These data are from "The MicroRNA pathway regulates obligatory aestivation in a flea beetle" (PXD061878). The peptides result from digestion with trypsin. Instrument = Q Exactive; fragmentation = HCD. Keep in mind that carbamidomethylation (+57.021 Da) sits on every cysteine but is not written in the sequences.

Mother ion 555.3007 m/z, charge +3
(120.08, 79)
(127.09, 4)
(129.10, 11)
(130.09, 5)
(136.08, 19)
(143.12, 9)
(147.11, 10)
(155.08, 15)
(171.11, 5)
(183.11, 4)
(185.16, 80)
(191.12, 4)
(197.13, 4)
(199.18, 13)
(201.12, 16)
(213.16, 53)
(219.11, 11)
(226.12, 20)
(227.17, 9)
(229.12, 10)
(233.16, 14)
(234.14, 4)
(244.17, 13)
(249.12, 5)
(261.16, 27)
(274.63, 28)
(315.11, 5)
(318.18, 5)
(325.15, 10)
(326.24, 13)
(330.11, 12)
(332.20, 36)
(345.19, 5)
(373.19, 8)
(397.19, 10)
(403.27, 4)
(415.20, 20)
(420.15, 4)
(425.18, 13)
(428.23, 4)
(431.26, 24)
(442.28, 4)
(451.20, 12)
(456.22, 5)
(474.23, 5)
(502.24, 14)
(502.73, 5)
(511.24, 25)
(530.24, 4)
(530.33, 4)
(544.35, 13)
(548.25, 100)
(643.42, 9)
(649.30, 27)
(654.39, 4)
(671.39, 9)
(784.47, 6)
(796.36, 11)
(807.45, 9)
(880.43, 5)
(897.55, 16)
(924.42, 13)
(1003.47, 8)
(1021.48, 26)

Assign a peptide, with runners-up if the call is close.
VILFAVPGAFTPGCSK (prob. 0.99)

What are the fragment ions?
y5 548.25
a2 185.16
immonium F 120.08
b2 213.16
int(LFA) 332.20
y5^2 274.63
y6 649.30
int(LF) 261.16
y10 1021.48
y10^2 511.24
int(LFAV) 431.26
int(PGA) 226.12
int(PG) 155.08
y10-18^2 502.24
int(LF-28) 233.16
int(IL-28) 199.18
b5 544.35
b3 326.24
y9 924.42
y4 451.20
int(FA) 219.11
y1-18 129.10
y7 796.36
y1 147.11
y6^2 325.15
b6 643.42
int(AV-28) 143.12
int(IL) 227.17
int(PGAF) 373.19
y10-18 1003.47
int(PGC) 315.11
int(FT) 249.12
y1-17 130.09
int(AV) 171.11
int(PGAFT) 474.23
int(FAV) 318.18
y10-17^2 502.73
y5-18 530.24
int(FA-28) 191.12
int(PG-28) 127.09
int(VP) 197.13
y2 234.14

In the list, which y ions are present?
y1, y2, y4, y5, y6, y7, y9 and y10.

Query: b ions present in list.
b2, b3, b5 and b6.

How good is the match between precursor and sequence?
Calc. m/z 555.3007, error 0.0 ppm.

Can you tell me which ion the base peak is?
The ion observed at m/z 548.25 is y5. It represents the last 5 residues (PGCSK), charge 1+.